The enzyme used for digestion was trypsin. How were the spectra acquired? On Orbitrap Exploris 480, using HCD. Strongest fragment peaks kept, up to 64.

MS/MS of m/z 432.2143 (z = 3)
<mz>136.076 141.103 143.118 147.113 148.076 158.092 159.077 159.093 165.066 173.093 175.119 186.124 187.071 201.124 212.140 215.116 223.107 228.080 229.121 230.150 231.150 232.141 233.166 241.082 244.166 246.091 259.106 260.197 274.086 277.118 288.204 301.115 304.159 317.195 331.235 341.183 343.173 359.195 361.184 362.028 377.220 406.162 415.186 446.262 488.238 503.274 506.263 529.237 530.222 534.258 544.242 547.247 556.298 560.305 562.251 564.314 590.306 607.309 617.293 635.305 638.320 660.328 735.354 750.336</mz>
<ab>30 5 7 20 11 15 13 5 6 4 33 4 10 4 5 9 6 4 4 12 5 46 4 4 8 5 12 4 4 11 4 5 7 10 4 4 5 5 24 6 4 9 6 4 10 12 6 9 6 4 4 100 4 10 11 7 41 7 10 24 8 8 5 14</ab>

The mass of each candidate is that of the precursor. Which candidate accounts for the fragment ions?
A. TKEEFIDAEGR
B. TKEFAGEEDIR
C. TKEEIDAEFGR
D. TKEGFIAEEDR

Option A. Matches among the b and y ions: 9 for A, 5 for B, 5 for C and 3 for D.

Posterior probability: 0.99
What each peak is: 158.092 = y1-17, 159.077 = internal DA-28, 175.119 = y1, 187.071 = internal DA, 201.124 = internal ID-28, 212.140 = b2-18, 215.116 = y2-17, 229.121 = internal ID, 230.150 = b2, 232.141 = y2, 259.106 = internal EF-18, 277.118 = internal EF, 341.183 = b3-18, 343.173 = y3-18, 359.195 = b3, 361.184 = y3, 406.162 = internal EEF, 488.238 = b4, 529.237 = y5-18, 530.222 = y5-17, 534.258 = internal KEEF, 547.247 = y5, 607.309 = a5, 617.293 = b5-18, 635.305 = b5, 660.328 = y6